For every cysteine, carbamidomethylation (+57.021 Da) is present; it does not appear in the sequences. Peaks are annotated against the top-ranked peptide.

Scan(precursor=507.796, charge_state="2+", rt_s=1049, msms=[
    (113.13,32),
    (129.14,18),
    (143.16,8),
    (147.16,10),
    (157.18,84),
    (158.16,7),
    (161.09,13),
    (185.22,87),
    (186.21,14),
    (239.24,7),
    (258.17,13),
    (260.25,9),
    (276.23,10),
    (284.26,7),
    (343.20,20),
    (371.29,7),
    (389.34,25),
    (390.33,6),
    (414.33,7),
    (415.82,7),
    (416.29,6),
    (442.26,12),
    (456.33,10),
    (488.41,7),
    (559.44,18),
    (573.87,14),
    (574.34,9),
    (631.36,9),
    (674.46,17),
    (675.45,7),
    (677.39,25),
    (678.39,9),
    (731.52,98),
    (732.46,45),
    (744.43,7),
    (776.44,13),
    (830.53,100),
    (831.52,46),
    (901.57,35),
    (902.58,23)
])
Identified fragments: 830.53 y8, 731.52 y7, 185.22 b2, 157.18 a2, 831.52 y8 isotope, 732.46 y7 isotope, 901.57 y9, 389.34 y3, 902.58 y9 isotope, 559.44 y5, 129.14 y1-H2O, 674.46 y6, 258.17 y2-H2O, 147.16 y1, 276.23 y2, 456.33 b5, 284.26 b3, 371.29 y3-H2O, 488.41 y4, 415.82 y8++, 675.45 y6 isotope, 390.33 y3 isotope
Best hit: LAVGDAVIEK
How sure: very high, 99%
Elemental formula: C45H79N11O15 | Explained intensity: 76% | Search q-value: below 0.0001 | Source protein: Transcription initiation factor IIB (tfb, A9A391) | Residues: 132-141 | Organism: Nitrosopumilus maritimus | Precursor neutral mass: 1013.577 Da

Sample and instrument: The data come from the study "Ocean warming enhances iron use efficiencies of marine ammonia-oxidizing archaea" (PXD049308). Sample: Nitrosopumilus maritimus SCM1. Sample conditions: strain: SCM1; material: whole cells; medium: trace metal clean medium with 1 mM ammonia. Cleaved with trypsin. MS used: Orbitrap Fusion. MS2 resolution: low (0.5 m/z tolerance).